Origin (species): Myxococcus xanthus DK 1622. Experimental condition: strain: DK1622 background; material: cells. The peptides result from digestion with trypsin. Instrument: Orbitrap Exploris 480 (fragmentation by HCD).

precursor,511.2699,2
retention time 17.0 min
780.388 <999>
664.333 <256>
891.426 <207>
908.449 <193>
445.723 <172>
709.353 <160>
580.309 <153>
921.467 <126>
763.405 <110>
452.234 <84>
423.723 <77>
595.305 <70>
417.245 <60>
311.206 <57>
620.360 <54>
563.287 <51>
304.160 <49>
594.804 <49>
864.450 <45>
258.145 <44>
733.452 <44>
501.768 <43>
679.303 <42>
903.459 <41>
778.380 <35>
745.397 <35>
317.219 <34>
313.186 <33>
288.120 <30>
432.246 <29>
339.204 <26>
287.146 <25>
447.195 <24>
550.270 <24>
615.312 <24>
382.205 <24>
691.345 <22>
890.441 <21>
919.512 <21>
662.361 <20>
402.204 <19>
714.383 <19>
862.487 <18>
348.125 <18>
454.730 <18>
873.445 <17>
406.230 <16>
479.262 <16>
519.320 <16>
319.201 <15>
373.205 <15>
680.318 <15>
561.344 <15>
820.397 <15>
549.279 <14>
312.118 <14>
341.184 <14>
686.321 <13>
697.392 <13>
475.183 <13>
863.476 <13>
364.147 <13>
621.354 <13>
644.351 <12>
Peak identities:
304.160  y_2 +ER
417.245  y_3 +L
580.309  y_4 +Y
709.353  y_5 +E
780.388  y_6 +A
908.449  y_7 +Q
454.730  y_7^2+
313.186  b_3 +IQA
563.287  y_4-NH3
691.345  y_5-H2O
890.441  y_7-H2O
891.426  y_7-NH3
445.723  y_7-H2O^2+
Suggested sequence: IQAEYLER, probability 99%
Calculated monoisotopic mass: 1020.5240 Da
Error: +1.2 ppm
Protein match: Uncharacterized protein (MXAN_4157, Q1D4U1)
Protein's organism: Myxococcus xanthus
Observed mass: 1020.525 Da
Order not fixed by the main ion series: E7-R8
Probable co-eluting peptide: VGTVTMDVAK (2+, m/z 510.77): b_3 258.145, y_3 317.219, y_4 432.246, y_6 664.333, y_7 763.405, y_8 864.450, y_9 921.467